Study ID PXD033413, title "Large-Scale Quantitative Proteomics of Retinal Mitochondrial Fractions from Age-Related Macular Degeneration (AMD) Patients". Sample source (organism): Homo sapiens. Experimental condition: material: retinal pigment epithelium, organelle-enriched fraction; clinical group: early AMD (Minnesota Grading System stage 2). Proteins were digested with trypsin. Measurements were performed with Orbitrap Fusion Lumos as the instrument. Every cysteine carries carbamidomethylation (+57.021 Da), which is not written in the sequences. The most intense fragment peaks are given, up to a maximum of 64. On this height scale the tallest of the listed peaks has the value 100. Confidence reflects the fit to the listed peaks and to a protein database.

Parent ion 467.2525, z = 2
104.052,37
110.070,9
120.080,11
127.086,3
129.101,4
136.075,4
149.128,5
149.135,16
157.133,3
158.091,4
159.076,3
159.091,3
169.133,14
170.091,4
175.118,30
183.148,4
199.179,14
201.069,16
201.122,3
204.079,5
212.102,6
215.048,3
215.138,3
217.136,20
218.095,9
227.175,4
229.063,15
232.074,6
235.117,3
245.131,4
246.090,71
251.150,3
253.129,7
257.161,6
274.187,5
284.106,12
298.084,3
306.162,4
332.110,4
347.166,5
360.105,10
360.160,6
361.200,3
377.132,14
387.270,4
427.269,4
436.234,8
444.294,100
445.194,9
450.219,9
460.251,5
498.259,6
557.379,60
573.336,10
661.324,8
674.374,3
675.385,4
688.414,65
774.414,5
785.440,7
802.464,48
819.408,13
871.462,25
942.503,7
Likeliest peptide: MNMIGLVR (very strong, 99%)
Chemical formula: C39H72N12O10S2 | Calculated mass: 932.4936 Da | Precursor mass error: -3.4 ppm | Matched intensity: 63% | Backbone bonds with an ion: 7 of 7 | Measured neutral mass: 932.490 Da | Order taken from the database: none
Fragment ions: 104.052 imm M, 158.091 y1-NH3, 175.118 y1, 217.136 int MI-CO, 218.095 a2, 229.063 b2-NH3, 245.131 int MI, 246.090 b2, 257.161 y2-NH3, 274.187 y2, 360.105 b3-NH3, 377.132 b3, 387.270 y3, 427.269 y4-NH3, 444.294 y4, 557.379 y5, 688.414 y6, 785.440 y7-NH3, 802.464 y7